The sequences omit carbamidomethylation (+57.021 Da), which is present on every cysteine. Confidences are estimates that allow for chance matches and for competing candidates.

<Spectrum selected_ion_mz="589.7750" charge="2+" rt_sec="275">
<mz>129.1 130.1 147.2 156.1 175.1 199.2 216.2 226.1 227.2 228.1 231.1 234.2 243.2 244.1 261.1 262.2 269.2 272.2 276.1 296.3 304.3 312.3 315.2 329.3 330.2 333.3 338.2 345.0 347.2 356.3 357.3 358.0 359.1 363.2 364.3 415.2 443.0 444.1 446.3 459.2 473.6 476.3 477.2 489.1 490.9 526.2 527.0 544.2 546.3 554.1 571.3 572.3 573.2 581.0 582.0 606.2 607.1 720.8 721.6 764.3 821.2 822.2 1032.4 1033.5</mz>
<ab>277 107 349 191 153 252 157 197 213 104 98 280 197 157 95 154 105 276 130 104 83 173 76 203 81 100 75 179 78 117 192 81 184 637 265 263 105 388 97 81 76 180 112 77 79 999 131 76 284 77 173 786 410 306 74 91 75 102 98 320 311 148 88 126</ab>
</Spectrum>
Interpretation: GREEYEGPNK [more likely than not]; alternatively QLDSKGDCQK [less likely]
The evidence is split between these peptides.
Interpreted peaks for the leading candidate: y1-18 129.1; y1 147.2; y2-18 243.2; y2 261.1; a3 315.2; y4 415.2; y5 544.2; parent-18^2+ 581.0; b6 764.3; b7 821.2; b7 iso1 822.2; b9 1032.4

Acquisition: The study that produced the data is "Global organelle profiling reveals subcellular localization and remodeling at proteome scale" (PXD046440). Species in the dataset: Homo sapiens and Human coronavirus OC43. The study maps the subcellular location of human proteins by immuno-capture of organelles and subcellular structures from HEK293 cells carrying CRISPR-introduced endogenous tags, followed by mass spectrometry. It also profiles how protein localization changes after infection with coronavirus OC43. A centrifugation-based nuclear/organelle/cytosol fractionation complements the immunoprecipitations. Experimental condition: strain: HEK293; material: cells. The peptides result from digestion with trypsin. Instrument used: Orbitrap Fusion Lumos. Fragmentation used: HCD. MS2 resolution: low (0.5 m/z tolerance).